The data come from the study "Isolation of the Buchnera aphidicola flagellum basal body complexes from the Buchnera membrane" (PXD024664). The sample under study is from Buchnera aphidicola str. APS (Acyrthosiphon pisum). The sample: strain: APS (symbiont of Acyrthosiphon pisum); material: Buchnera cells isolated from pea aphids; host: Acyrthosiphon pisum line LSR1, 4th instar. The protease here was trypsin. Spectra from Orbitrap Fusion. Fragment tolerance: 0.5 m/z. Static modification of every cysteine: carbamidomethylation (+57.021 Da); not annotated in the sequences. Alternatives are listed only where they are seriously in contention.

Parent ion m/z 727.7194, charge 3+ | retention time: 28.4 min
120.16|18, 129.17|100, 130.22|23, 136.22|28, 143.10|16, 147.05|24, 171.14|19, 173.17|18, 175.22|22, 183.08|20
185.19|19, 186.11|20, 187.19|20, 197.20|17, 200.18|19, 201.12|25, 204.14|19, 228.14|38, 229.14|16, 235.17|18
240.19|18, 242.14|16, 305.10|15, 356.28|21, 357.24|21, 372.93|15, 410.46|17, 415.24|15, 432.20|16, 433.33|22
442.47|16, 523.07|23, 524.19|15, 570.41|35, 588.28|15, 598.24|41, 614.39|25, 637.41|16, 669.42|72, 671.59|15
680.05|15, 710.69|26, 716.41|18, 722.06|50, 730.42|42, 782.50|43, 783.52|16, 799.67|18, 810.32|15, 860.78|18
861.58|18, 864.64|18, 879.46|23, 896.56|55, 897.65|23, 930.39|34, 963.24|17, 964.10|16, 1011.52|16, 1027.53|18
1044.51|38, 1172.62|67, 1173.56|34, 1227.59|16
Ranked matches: {"KQVELALNIGANSLCHGATGK": 0.99}
PTMs: only the fixed ones
Chemical formula: C92H157N29O30S
Calculated mass: 2180.1372 Da
Precursor mass error: -0.4 ppm
Explained intensity: 55%
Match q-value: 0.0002
From protein: Argininosuccinate synthase (argG, P57158)
Observed mass: 2180.136 Da
Order not fixed by the main ion series: K1-Q2, E4-L5, G10-A11, S13-L14, G17-A18
What each peak is: [(129.17, "y1-H2O or b2++"), (147.05, "y1"), (186.11, "y2-H2O"), (187.19, "y2-NH3"), (204.14, "y2"), (240.19, "b2-NH3"), (305.10, "y3"), (356.28, "b3"), (415.24, "y5-H2O"), (433.33, "y5"), (523.07, "y10++"), (570.41, "y6"), (598.24, "b5"), (669.42, "b6"), (722.06, "p-H2O+++"), (730.42, "y7"), (782.50, "b7"), (783.52, "b7 isotope"), (879.46, "b8-NH3"), (896.56, "b8"), (897.65, "b8 isotope"), (930.39, "y9"), (963.24, "y19++"), (1044.51, "y10"), (1172.62, "y12"), (1173.56, "y12 isotope")]